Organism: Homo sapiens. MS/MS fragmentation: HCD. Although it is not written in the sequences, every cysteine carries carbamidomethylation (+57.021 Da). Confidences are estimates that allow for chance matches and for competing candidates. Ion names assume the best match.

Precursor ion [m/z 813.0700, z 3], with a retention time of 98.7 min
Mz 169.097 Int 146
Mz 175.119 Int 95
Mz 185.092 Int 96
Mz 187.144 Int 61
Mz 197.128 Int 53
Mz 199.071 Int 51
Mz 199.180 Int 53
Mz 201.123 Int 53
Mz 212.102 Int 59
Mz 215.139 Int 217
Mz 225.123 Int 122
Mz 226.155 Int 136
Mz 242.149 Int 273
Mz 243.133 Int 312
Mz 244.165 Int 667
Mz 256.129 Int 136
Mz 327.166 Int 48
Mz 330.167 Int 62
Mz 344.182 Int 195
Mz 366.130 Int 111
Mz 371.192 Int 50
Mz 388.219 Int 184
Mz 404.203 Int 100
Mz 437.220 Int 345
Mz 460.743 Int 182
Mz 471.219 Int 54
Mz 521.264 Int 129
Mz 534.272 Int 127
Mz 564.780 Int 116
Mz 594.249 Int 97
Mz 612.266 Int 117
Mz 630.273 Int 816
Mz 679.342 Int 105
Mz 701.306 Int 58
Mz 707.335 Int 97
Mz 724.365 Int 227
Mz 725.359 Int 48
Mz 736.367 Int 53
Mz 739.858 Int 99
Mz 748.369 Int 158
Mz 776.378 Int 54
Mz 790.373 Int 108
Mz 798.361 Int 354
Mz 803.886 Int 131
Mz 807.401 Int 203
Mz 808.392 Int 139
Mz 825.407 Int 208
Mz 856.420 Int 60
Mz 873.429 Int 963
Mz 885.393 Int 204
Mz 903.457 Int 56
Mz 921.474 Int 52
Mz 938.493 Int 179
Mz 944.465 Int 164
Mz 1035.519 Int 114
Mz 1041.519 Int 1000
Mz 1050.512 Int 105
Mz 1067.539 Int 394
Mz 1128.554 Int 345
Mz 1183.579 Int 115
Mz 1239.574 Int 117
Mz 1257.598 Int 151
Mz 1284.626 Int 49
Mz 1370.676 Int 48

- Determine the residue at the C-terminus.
  The residue is lysine (K).

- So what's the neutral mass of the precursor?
  Mass (neutral) 2436.188 Da, computed as (m/z − 1.00728) × 3.

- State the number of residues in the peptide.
  Length: 24 residues.

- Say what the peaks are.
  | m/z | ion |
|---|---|
| 169.097 | int(PA) |
| 185.092 | int(SP) |
| 187.144 | int(TI-CO) |
| 197.128 | int(PV) |
| 201.123 | int(VT) |
| 215.139 | int(TI) |
| 225.123 | b2-NH3 |
| 226.155 | y2-H2O |
| 242.149 | b2 |
| 243.133 | int(IE) |
| 244.165 | y2 |
| 256.129 | int(SPA) |
| 327.166 | int(APGT) |
| 330.167 | int(LES) |
| 344.182 | int(TIE) |
| 437.220 | y9 2+ |
| 471.219 | b4 |
| 521.264 | y11 2+ |
| 564.780 | y12 2+ |
| 707.335 | b7-NH3 |
| 724.365 | b7 |
| 776.378 | y8 |
| 807.401 | precursor-NH3 3+ |
| 808.392 | b8-NH3 |
| 825.407 | b8 |
| 873.429 | y9 |
| 921.474 | b9-NH3 |
| 938.493 | b9 |
| 944.465 | y10 |
| 1041.519 | y11 |
| 1050.512 | b10-NH3 |
| 1067.539 | b10 |
| 1128.554 | y12 |
| 1239.574 | y13-H2O |
| 1257.598 | y13 |
| 1370.676 | y14 |

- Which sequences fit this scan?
  IQNDGPVTIELESPAPGTATSDPK, 99%